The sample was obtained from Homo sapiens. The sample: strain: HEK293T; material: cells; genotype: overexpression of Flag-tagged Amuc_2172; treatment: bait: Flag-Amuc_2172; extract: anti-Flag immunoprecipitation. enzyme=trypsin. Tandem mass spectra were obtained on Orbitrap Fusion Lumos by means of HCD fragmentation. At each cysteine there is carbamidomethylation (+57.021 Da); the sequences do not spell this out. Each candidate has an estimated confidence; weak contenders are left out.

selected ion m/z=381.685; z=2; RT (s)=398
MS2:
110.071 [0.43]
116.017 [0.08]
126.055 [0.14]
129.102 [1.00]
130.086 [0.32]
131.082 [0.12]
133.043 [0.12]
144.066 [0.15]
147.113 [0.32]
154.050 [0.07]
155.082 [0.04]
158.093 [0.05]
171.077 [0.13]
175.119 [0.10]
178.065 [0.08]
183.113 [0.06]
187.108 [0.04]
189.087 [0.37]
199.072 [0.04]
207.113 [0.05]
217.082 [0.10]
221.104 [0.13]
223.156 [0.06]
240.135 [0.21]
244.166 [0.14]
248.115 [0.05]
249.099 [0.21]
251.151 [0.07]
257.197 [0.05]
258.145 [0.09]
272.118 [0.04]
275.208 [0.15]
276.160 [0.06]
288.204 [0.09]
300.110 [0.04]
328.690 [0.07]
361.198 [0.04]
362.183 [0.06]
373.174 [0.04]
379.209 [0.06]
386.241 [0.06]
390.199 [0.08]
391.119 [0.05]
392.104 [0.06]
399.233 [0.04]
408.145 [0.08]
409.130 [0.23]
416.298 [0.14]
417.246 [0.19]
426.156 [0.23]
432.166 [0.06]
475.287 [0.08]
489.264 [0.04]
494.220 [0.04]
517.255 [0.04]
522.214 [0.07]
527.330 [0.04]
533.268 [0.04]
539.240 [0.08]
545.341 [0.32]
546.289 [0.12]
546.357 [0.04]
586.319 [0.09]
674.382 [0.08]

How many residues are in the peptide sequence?
Number of residues: 7.

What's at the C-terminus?
Lysine (K).

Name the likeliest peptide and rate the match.
- DTGVNEK	probable, 95%

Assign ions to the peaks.
129.10: y1-H2O, 130.09: y1-NH3, 147.11: y1, 189.09: a2, 199.07: b2-H2O, 217.08: b2, 258.15: y2-H2O, 373.17: b4, 390.20: y3, 489.26: y4, 546.29: y5

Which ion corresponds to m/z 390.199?
Peak at m/z 390.199, assigned y3: the last 3 residues (NEK), charge 1+.

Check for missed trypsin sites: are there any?
It has none.

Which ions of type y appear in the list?
y1, y3, y4 and y5.

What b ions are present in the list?
b2 and b4.